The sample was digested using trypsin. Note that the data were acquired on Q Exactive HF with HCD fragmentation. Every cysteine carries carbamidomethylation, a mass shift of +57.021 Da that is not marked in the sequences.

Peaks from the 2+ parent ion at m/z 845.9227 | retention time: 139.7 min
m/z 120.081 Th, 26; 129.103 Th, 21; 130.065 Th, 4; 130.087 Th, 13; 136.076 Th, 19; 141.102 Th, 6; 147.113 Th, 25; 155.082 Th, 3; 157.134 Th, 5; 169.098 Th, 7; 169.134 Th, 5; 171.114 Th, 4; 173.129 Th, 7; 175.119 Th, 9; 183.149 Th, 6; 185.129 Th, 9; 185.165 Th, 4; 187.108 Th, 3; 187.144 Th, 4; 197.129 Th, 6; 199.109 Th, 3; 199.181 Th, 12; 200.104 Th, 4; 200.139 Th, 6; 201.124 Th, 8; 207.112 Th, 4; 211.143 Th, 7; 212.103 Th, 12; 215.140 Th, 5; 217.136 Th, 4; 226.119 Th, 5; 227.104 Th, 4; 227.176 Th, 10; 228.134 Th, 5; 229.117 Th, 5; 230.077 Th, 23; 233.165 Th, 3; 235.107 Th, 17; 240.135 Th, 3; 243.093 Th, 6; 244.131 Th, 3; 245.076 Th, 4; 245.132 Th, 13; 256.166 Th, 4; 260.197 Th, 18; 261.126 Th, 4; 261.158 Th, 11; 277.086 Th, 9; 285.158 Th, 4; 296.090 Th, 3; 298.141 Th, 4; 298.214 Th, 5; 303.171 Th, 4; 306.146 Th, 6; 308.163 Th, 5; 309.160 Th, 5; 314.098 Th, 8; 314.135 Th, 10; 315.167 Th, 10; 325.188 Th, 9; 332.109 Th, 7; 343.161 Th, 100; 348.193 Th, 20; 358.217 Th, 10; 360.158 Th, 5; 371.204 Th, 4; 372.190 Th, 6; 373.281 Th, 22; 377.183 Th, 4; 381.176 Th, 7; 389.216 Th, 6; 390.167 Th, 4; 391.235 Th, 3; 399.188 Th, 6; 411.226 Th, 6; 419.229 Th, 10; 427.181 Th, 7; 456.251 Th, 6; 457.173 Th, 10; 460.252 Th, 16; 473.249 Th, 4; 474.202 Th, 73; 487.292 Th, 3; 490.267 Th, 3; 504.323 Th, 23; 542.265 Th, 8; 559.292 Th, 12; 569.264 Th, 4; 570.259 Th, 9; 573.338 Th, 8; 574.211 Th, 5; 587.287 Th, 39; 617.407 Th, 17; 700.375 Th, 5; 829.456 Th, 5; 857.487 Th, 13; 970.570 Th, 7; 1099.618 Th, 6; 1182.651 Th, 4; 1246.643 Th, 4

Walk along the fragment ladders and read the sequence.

The neutral mass of the precursor (m/z 845.9227, 2+) is 1689.831 Da.

We read the y series from the C-terminus, starting from water plus a proton (19.018):
y1 147.113: +128.095 = K
y2 261.158: +114.045 = N
y3 389.216: +128.058 = Q
y4 460.252: +71.036 = A
y5 573.338: +113.086 = L/I
y? 857.487: +284.149 = a gap (could be Q + R, in either order)
y? 970.570: +113.083 = L/I
y? 1099.618: +129.048 = E
y? 1246.643: +147.025 = M(+15.99)
Whole peptide (MH+) minus the last y ion: 444.20 = unidentified residues

b series | from N-terminus | start H+ (1.007):
b2 245.076: +244.069 = a gap (could be D + E, or M(+15.99) + P, in either order)
b3 332.109: +87.033 = S

Given the precursor mass, the b ion at 332.109 and the y ion at 1246.643 break bonds that are 113.09 apart: L/I

The steps fix (244.069 Da)SLM[+15.9949]EL(284.149 Da)LAQNK, where a mass stands for residues that they leave open. Leu and Ile weigh the same, so both are written L.

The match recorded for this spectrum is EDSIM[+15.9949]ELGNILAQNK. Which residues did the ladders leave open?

244.069 = ED (calculated 244.070)
284.149 = GNI (calculated 284.148)
The whole peptide comes to 1689.824 Da, against 1689.831 measured.

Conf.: 0.99
Ion assignments:
y1	147.113
y1-H2O	129.103
y4	460.252
y8	857.487
y1-NH3	130.087
y2	261.158
y5	573.338
b3-H2O	314.098
b3	332.109
b4-H2O	427.181
y9	970.570
y3	389.216
y3-NH3	372.190
y10	1099.618
b5-H2O	574.211
y3-H2O	371.204
b2	245.076
y11	1246.643
y11-CH4SO	1182.651
y2-NH3	244.131